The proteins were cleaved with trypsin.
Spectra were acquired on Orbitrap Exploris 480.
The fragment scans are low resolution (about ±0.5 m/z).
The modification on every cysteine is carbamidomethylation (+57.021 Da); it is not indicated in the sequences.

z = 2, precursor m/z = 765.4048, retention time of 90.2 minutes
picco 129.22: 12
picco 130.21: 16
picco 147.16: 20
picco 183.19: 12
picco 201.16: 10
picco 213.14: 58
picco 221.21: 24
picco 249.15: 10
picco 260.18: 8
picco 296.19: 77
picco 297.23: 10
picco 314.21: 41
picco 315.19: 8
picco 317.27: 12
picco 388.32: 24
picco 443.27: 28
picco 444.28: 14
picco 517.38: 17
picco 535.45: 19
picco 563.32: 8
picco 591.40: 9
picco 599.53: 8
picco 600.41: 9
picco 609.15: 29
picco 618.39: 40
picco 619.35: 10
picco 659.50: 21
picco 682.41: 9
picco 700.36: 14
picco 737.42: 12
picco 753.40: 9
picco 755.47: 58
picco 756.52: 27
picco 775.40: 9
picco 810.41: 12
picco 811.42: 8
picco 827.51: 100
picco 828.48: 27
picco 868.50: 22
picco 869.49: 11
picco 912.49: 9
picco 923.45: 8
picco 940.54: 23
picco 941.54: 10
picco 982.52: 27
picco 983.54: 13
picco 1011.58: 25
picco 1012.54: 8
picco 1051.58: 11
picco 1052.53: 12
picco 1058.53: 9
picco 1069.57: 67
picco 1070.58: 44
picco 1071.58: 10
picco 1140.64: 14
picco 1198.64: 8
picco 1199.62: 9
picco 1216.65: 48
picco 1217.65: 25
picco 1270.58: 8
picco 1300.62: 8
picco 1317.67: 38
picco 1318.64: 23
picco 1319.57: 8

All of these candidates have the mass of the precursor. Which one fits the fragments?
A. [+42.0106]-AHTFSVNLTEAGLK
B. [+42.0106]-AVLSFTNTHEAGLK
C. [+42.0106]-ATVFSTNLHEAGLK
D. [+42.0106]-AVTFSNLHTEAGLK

Which one? D, [+42.0106]-AVTFSNLHTEAGLK.

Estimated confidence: 99%
Peak identities:
- 129.22: y1-H2O
- 147.16: y1
- 213.14: b2
- 260.18: y2
- 296.19: b3-H2O
- 314.21: b3
- 317.27: y3
- 388.32: y4
- 443.27: b4-H2O
- 517.38: y5
- 535.45: y10 2+
- 618.39: y6
- 619.35: y6 13C
- 659.50: y12 2+
- 737.42: y7-H2O
- 755.47: y7
- 775.40: b7
- 868.50: y8
- 869.49: y8 13C
- 912.49: b8
- 982.52: y9
- 983.54: y9 13C
- 1051.58: y10-H2O
- 1052.53: y10-NH3
- 1069.57: y10
- 1070.58: y10 13C
- 1198.64: y11-H2O
- 1199.62: y11-NH3
- 1216.65: y11
- 1217.65: y11 13C
- 1270.58: b12
- 1317.67: y12
- 1318.64: y12 13C